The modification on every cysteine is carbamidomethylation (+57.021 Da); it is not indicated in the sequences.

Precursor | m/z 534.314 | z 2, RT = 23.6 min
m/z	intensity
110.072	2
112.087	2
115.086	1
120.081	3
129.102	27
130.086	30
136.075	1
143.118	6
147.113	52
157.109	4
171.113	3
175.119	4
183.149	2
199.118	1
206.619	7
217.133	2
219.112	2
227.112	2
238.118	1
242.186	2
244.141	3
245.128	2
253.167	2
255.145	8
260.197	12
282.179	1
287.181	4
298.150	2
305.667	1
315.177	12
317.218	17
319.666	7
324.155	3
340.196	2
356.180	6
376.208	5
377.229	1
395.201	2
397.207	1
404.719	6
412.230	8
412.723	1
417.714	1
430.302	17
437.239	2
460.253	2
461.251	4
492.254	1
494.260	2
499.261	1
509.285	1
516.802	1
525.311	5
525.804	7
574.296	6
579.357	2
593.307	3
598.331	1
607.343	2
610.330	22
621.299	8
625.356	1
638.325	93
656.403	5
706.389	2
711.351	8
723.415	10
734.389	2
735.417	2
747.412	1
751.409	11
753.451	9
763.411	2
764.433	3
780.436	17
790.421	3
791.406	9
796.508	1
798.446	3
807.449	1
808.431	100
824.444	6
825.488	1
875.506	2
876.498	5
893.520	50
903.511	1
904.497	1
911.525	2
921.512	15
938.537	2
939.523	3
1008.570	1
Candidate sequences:
* RSAPPELGIK [secure]
Modifications: none | Chemical formula: C47H82N14O14 | Calculated monoisotopic mass: 1066.6135 Da | Bonds covered: 9 of 9 | Order taken from the database: none
Labelled peaks:
- 112.087: Imm-R-NH3
- 129.102: y1-H2O
- 130.086: y1-NH3
- 143.118: internal LG-CO
- 147.113: y1
- 171.113: internal LG
- 227.112: b2-NH3
- 242.186: y2-H2O
- 244.141: b2
- 255.145: b5^2+
- 260.197: y2
- 287.181: a3
- 298.150: b3-NH3
- 315.177: b3
- 317.218: y3
- 319.666: b6^2+
- 324.155: internal PPE
- 376.208: b7^2+
- 377.229: y7^2+
- 395.201: b4-NH3
- 397.207: internal PELG
- 404.719: b8^2+
- 412.230: b4
- 430.302: y4
- 437.239: internal PPEL
- 492.254: b5-NH3
- 494.260: internal PPELG
- 509.285: b5
- 525.311: precursor-H2O^2+
- 525.804: precursor-NH3^2+
- 607.343: internal PPELGI
- 610.330: a6
- 621.299: b6-NH3
- 638.325: b6
- 656.403: y6
- 723.415: a7
- 734.389: b7-NH3
- 751.409: b7
- 753.451: y7
- 780.436: a8
- 790.421: b8-H2O
- 791.406: b8-NH3
- 808.431: b8
- 893.520: a9
- 903.511: b9-H2O
- 904.497: b9-NH3
- 911.525: y9
- 921.512: b9

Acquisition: Sample conditions: run type: standard. Ion dissociation was performed by HCD. Origin: chemical peptide synthesis.